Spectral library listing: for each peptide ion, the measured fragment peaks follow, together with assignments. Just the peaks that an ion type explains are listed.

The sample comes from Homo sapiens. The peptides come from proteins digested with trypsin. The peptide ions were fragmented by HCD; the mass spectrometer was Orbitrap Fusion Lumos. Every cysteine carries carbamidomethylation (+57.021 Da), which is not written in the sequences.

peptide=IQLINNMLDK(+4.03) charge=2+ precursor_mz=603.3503
242.1506 / 100 "b_2";
964.5453 / 85 "y_8";
738.3773 / 48 "y_6";
851.4619 / 46 "y_7";
225.1240 / 30 "b_2-NH3";
355.2347 / 22 "b_3";
537.8007 / 20 "y_9-H2O^2";
360.1346 / 17 "NNM internal";
229.0936 / 15 "NN internal";
1075.5779 / 15 "y_9-NH3";
473.2181 / 14 "INNM internal";
624.3354 / 14 "y_5";
379.2503 / 13 "y_3";
266.1654 / 13 "y_2";
199.1812 / 12 "LI-CO internal";
214.1556 / 11 "a_2";
227.1764 / 10 "LI internal";
721.3507 / 9 "y_6-NH3";
342.1776 / 9 "INN internal";
228.1349 / 8 "IN internal";
1092.6067 / 7 "y_9";
151.1385 / 6 "y_1";
455.2627 / 6 "LINN internal";
947.5258 / 5 "y_8-NH3"
Estimated confidence: high, 99%